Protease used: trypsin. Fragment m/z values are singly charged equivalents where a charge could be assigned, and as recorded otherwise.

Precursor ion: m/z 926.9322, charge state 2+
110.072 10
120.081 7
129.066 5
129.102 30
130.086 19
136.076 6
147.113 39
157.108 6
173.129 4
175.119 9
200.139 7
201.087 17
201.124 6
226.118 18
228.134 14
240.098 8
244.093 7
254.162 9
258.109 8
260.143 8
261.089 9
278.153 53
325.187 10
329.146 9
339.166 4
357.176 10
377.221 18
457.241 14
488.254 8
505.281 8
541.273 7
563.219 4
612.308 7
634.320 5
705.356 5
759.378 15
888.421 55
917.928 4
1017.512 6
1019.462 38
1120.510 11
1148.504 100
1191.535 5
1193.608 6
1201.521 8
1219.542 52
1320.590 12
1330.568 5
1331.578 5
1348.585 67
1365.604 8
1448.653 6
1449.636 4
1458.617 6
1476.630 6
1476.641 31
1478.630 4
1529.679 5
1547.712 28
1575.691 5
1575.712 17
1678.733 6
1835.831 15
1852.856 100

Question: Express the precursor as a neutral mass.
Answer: It comes to 1851.850 Da, via (m/z − 1.00728) × 2.

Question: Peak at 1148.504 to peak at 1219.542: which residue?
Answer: The distance between the peaks is 71.038, which fits the residue mass of alanine (A), 71.037.

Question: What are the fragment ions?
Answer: 147.113 = y1; 278.153 = y2; 377.221 = y3; 505.281 = y4; 634.320 = y5; 705.356 = y6; 254.162 = b2; 541.273 = b5; 612.308 = b6; 759.378 = b7; 888.421 = b8; 1019.462 = b9; 1148.504 = b10; 1219.542 = b11; 1348.585 = b12; 1476.641 = b13; 1575.712 = b14; 129.102 = y1-H2O; 130.086 = y1-NH3; 260.143 = y2-H2O; 488.254 = y4-NH3; 1678.733 = y15-H2O; 1201.521 = b11-H2O; 1330.568 = b12-H2O; 1120.510 = a10; 1320.590 = a12; 1448.653 = a13; 1547.712 = a14; 917.928 = p-H2O²⁺; 1852.856 = p; 200.139 = internal QV-CO; 201.087 = internal EA; 228.134 = internal QV; 240.098 = internal EQ-H2O; 258.109 = internal EQ; 261.089 = internal EM; 329.146 = internal AEQ; 339.166 = internal EQV-H2O; 357.176 = internal EQV; 120.081 = imm(F); 1331.578 = b12-H2O isotope

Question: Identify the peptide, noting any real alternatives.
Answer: {"RPASEAFEMEAEQVMK": "99%"}

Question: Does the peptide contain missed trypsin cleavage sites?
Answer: There are none.

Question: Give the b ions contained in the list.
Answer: b2, b5, b6, b7, b8, b9, b10, b11, b12, b13 and b14.

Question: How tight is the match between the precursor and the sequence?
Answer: The deviation from the calculated m/z of 926.9320 is +0.2 ppm.

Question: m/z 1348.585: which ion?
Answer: The signal at m/z 1348.585 corresponds to b12, namely the first 12 residues (RPASEAFEMEAE), charge 1+.